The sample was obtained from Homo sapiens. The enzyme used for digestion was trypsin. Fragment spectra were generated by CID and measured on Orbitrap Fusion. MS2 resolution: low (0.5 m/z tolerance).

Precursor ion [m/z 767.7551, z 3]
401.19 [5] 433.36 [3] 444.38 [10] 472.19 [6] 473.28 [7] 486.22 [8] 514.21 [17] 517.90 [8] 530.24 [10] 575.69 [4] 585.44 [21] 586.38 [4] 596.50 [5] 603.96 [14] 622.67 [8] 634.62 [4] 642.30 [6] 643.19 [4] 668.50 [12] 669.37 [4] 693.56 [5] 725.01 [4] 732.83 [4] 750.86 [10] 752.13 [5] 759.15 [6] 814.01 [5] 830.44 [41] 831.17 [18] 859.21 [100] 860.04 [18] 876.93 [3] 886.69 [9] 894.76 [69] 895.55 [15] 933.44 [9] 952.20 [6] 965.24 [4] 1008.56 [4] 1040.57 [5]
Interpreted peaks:
- 401.19: b4
- 444.38: y4²⁺
- 473.28: y2
- 486.22: a5
- 514.21: b5
- 517.90: y5²⁺
- 530.24: y3
- 603.96: y7²⁺
- 642.30: b7
- 668.50: y8²⁺
- 725.01: y9²⁺
- 830.44: y11²⁺
- 859.21: y12²⁺
- 886.69: b15²⁺
- 894.76: y13²⁺
- 1008.56: y15²⁺
Leading candidate: GDLDIAGPNLEGDFK(+229.16)GPK(+229.16) [very strong, 99%]
Precursor error: +0.7 ppm | Explained intensity: 65% | Bonds covered: 12 of 17 | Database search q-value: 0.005 | Source protein: Neuroblast differentiation-associated protein AHNAK (AHNAK, Q09666) | Position in protein: 3431-3448 | Species: Homo sapiens